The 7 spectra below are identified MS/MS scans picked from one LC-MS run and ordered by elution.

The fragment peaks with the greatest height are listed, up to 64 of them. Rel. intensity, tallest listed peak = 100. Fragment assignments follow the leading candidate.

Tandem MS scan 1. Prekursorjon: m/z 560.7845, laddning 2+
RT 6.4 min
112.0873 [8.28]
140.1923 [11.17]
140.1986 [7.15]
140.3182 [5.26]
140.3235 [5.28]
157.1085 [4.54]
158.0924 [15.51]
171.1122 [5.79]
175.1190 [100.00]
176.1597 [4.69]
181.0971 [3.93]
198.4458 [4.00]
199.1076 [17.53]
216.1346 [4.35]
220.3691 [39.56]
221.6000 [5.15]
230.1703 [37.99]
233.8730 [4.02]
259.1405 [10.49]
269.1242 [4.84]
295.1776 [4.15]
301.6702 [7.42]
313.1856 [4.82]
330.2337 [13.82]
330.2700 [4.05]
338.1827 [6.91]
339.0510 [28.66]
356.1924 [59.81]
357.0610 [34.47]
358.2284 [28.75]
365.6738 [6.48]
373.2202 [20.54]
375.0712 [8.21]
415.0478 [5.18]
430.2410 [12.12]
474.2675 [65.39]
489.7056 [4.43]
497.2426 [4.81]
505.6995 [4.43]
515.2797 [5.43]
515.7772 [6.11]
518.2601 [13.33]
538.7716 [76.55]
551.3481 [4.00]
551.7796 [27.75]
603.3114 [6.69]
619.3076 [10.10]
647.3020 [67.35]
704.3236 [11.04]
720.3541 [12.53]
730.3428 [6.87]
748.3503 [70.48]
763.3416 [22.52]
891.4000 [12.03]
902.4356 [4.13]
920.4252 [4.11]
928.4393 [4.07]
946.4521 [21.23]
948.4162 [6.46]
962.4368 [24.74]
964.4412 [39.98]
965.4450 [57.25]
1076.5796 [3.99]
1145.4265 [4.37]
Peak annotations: 175.1190: y(1) +R, 373.2202: y(3) +PT, 474.2675: y(4) +T, 603.3114: y(5) +E, 763.3416: y(6) +C(+57.02), 358.2284: b(1) +(+229.16)-Q, 518.2601: b(2) +C(+57.02), 647.3020: b(3) +E, 748.3503: b(4) +T, 946.4521: b(6) +PT, 157.1085: y(1)-H2O, 158.0924: y(1)-NH3, 259.1405: y(2)-NH3, 356.1924: y(3)-NH3, 730.3428: b(4)-H2O, 928.4393: b(6)-H2O, 330.2337: a(1), 619.3076: a(3), 720.3541: a(4), 551.7796: precursor-H2O(2+), 171.1122: int TP-CO, 181.0971: int TP-H2O, 199.1076: int TP, 112.0873: imm(R-NH3), 230.1703: whole tag
What it could be: {"(+229.16)-QC(+57.02)ETPTR": "99%"}
Protein match: DUF169 domain-containing protein (DQK91_05630, A0A6P1ZJ98); Organism: Oceanidesulfovibrio marinus

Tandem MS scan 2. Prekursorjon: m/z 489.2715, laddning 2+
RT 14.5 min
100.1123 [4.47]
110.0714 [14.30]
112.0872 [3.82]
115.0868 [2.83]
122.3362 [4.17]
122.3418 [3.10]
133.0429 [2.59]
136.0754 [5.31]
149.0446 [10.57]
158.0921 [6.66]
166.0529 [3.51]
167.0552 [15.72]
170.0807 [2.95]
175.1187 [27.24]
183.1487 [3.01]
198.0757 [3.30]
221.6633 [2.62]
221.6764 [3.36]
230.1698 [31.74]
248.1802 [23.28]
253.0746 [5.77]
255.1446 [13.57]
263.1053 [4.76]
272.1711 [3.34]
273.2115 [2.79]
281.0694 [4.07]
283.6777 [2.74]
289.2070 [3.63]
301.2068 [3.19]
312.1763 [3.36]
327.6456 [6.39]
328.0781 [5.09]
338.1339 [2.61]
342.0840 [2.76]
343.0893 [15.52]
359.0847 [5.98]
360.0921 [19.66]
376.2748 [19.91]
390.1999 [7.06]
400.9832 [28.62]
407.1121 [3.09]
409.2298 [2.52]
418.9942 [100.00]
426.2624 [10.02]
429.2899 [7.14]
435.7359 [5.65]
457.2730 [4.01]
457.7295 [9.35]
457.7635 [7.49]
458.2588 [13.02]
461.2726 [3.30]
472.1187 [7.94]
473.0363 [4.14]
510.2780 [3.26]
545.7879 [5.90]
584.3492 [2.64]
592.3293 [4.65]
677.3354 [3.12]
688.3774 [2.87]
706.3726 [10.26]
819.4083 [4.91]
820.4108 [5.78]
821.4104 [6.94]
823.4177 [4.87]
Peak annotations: 175.1187: y(1) +R, 272.1711: y(2) +P, 677.3354: y(6), 301.2068: b(1) +(+229.16)-A, 592.3293: b(4) +SFG, 706.3726: b(5) +N, 158.0921: y(1)-NH3, 255.1446: y(2)-NH3, 273.2115: a(1), 112.0872: imm(R-NH3), 230.1698: whole tag
What it could be: {"(+229.16)-ASFGNPR": "85%", "(+229.16)-AAGYGGPR": "5%"}
Another sequence also explains some of the peaks.

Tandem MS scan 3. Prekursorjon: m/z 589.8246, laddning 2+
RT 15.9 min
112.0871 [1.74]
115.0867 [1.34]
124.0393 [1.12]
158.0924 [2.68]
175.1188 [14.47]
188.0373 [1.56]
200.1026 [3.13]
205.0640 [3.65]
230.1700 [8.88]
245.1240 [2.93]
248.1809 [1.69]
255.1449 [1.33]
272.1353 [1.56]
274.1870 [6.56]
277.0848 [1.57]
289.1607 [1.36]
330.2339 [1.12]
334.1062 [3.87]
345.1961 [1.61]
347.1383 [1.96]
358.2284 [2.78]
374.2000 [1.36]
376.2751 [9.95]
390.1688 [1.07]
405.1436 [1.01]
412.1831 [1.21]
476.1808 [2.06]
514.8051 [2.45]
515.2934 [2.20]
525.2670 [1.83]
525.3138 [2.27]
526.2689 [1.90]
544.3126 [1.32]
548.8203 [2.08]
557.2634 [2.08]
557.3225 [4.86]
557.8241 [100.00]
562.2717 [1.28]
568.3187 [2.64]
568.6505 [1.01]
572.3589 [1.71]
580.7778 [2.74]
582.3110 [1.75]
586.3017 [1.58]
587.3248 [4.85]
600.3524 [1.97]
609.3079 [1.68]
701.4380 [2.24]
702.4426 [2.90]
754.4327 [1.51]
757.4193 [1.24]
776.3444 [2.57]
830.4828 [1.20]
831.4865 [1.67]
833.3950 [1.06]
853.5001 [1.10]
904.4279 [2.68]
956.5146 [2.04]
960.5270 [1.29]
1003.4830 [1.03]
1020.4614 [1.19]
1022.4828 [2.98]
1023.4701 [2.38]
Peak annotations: 175.1188: y(1) +R, 358.2284: b(1) +(+229.16)-Q, 600.3524: b(3) +LE, 158.0924: y(1)-NH3, 245.1240: y(2)-NH3, 515.2934: y(5)-CH4SO, 562.2717: y(5)-NH3, 757.4193: y(7)-CH4SO, 754.4327: b(5)-CH4SO, 853.5001: b(6)-CH4SO, 330.2339: a(1), 572.3589: a(3), 557.8241: precursor-CH4SO(2+), 112.0871: imm(R-NH3), 230.1700: whole tag
What it could be: {"(+229.16)-QLEM(+15.99)AVSR": "90%"}
Protein match: Acetylglutamate kinase (argB, A0A6P1ZMI7); Organism: Oceanidesulfovibrio marinus

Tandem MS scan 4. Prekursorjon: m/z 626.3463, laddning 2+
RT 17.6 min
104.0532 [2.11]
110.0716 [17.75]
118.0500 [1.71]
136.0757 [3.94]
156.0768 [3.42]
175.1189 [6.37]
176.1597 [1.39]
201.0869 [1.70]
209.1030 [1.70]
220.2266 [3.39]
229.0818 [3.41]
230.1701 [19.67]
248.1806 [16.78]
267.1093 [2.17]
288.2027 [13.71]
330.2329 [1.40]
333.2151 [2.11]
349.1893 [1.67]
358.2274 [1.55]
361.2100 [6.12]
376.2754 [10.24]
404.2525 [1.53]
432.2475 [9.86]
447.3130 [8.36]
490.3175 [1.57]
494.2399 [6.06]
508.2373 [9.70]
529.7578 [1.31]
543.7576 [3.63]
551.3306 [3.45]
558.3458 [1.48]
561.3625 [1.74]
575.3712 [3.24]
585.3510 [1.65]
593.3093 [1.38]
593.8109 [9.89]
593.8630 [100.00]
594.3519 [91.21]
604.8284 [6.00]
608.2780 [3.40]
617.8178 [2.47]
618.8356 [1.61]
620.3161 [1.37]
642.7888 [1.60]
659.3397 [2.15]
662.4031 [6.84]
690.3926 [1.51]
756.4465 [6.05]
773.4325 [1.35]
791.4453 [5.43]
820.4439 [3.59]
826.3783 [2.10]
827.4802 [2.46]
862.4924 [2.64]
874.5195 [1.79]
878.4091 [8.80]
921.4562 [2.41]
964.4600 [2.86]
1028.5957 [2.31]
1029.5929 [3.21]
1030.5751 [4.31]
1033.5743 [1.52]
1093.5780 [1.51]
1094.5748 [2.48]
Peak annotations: 376.2754: y(1) +K(+229.16), 820.4439: y(5), 361.2100: b(1) +(+229.16)-M, 432.2475: b(2) +A, 756.4465: y(5)-CH4SO, 827.4802: y(6)-CH4SO, 333.2151: a(1), 404.2525: a(2), 104.0532: imm(M), 230.1701: whole tag
What it could be: {"(+229.16)-MAPAM(+15.99)EK(+229.16)": "90%"}

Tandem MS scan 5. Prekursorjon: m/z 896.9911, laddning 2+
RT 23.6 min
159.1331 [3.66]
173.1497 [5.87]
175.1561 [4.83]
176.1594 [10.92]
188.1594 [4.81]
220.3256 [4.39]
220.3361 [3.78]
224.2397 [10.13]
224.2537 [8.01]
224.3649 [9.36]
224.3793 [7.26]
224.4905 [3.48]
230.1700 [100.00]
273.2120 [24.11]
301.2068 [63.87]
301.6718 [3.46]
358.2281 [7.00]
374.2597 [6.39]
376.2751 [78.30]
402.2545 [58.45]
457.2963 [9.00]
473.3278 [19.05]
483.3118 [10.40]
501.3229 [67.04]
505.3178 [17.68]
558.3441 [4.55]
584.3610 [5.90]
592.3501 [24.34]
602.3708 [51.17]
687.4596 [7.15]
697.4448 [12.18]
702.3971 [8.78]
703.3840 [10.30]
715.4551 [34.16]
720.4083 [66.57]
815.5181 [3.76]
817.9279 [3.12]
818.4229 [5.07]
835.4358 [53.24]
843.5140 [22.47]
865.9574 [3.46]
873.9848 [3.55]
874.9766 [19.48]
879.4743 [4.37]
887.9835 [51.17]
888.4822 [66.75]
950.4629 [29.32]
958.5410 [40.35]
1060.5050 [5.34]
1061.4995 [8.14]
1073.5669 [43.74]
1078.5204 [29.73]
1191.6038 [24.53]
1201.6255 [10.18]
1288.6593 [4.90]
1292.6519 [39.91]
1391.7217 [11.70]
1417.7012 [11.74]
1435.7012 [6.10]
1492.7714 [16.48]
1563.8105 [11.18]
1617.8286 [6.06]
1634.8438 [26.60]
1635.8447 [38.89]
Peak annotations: 376.2751: y(1) +K(+229.16), 505.3178: y(2) +E, 592.3501: y(3) +S, 720.4083: y(4) +Q, 835.4358: y(5) +D, 950.4629: y(6) +D, 1078.5204: y(7) +Q, 1191.6038: y(8) +L, 1292.6519: y(9) +T, 1391.7217: y(10) +V, 1492.7714: y(11) +T, 301.2068: b(1) +(+229.16)-A, 402.2545: b(2) +T, 501.3229: b(3) +V, 602.3708: b(4) +T, 715.4551: b(5) +L, 843.5140: b(6) +Q, 958.5410: b(7) +D, 1073.5669: b(8) +D, 1201.6255: b(9) +Q, 1288.6593: b(10) +S, 1417.7012: b(11) +E, 702.3971: y(4)-H2O, 703.3840: y(4)-NH3, 1060.5050: y(7)-H2O, 1061.4995: y(7)-NH3, 483.3118: b(3)-H2O, 584.3610: b(4)-H2O, 697.4448: b(5)-H2O, 273.2120: a(1), 374.2597: a(2), 473.3278: a(3), 687.4596: a(5), 815.5181: a(6), 887.9835: precursor-H2O(2+), 888.4822: precursor-NH3(2+), 230.1700: whole tag
What it could be: {"(+229.16)-ATVTLQDDQSEK(+229.16)": "99%"}
Protein match: GAF domain-containing protein (DQK91_03645, A0A6P1ZNC3); Organism: Oceanidesulfovibrio marinus

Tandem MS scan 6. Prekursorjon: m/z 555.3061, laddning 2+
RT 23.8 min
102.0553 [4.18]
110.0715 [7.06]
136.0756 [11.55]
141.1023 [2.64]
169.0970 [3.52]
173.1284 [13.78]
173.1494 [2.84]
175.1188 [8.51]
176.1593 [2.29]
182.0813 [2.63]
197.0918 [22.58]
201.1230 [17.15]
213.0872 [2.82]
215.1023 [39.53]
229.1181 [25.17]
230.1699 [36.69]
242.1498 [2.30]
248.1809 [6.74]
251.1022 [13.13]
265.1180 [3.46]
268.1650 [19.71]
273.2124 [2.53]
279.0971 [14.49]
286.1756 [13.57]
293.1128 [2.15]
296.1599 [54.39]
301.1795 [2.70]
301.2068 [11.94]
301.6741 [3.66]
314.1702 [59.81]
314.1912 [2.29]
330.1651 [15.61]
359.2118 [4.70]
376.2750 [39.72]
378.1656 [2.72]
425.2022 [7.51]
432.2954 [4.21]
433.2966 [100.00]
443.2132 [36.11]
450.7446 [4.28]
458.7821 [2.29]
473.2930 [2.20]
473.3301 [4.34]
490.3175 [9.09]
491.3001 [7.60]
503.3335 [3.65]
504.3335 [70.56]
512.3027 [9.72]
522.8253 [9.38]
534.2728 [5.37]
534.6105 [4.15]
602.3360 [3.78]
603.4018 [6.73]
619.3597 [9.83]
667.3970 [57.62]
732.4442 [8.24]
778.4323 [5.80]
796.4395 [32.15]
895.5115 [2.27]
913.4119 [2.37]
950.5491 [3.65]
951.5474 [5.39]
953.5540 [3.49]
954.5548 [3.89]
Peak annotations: 376.2750: y(1) +K(+229.16), 433.2966: y(2) +G, 504.3335: y(3) +A, 667.3970: y(4) +Y, 796.4395: y(5) +E, 895.5115: y(6) +V, 215.1023: b(2) +(+42.01)-AT, 314.1702: b(3) +V, 443.2132: b(4) +E, 778.4323: y(5)-H2O, 197.0918: b(2)-H2O, 296.1599: b(3)-H2O, 425.2022: b(4)-H2O, 286.1756: a(3), 173.1284: int TV-CO, 201.1230: int TV, 229.1181: int VE, 265.1180: int EY-CO, 293.1128: int EY, 330.1651: int TVE, 102.0553: imm(E), 136.0756: imm(Y), 230.1699: whole tag
What it could be: {"(+42.01)-ATVEYAGK(+229.16)": "99%"}
Protein match: Sulfite reductase (tusE, A0A6P1ZFL0); Organism: Oceanidesulfovibrio marinus

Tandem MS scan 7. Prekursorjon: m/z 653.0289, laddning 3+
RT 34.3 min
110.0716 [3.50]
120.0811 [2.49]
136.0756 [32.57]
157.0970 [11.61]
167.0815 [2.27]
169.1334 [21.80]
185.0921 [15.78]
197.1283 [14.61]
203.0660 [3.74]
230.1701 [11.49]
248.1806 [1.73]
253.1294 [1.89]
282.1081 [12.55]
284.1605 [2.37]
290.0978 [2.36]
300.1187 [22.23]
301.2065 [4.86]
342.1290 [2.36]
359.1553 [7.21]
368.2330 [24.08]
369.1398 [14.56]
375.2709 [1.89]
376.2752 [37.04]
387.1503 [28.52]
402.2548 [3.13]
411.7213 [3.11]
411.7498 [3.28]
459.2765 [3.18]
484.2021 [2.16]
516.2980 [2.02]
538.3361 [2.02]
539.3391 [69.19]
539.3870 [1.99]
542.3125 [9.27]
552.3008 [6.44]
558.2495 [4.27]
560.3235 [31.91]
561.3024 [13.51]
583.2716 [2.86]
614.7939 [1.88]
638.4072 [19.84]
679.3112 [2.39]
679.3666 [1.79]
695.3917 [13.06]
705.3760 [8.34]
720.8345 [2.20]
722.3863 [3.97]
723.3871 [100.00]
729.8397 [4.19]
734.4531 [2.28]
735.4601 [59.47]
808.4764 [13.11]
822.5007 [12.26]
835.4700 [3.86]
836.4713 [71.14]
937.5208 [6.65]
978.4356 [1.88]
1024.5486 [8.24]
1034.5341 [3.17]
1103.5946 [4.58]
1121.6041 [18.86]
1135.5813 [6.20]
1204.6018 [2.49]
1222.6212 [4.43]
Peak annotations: 376.2752: y(1) +K(+229.16), 539.3391: y(2) +Y, 638.4072: y(3) +V, 735.4601: y(4) +P, 368.2330: y(4)(2+), 411.7498: y(5)(2+) +S, 937.5208: y(6) +D, 1024.5486: y(7) +S, 1121.6041: y(8) +P, 561.3024: y(8)(2+), 301.2065: b(1) +(+229.16)-A, 402.2548: b(2) +T, 459.2765: b(3) +G, 560.3235: b(4) +T, 723.3871: b(5) +Y, 836.4713: b(6) +I, 1135.5813: b(9) +PSD, 1222.6212: b(10) +S, 1103.5946: y(8)-H2O, 552.3008: y(8)-H2O(2+), 542.3125: b(4)-H2O, 705.3760: b(5)-H2O, 1204.6018: b(10)-H2O, 695.3917: a(5), 808.4764: a(6), 157.0970: int PS-CO, 167.0815: int PS-H2O, 169.1334: int PV-CO, 185.0921: int PS, 197.1283: int PV, 203.0660: int SD, 282.1081: int PSD-H2O, 284.1605: int SPV, 290.0978: int SDS, 300.1187: int PSD, 387.1503: int PSDS, 484.2021: int PSDSP, 583.2716: int PSDSPV, 136.0756: imm(Y), 230.1701: whole tag
What it could be: {"(+229.16)-ATGTYIPSDSPVYK(+229.16)": "99%"}

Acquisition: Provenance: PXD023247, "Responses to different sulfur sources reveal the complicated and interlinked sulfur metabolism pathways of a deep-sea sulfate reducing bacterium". Source species: Oceanidesulfovibrio marinus. The sample: run type: fraction series; strain: CS1; material: cells. Peptides were produced with trypsin as the protease. The instrument in this experiment was Q Exactive Plus; ions were fragmented by HCD.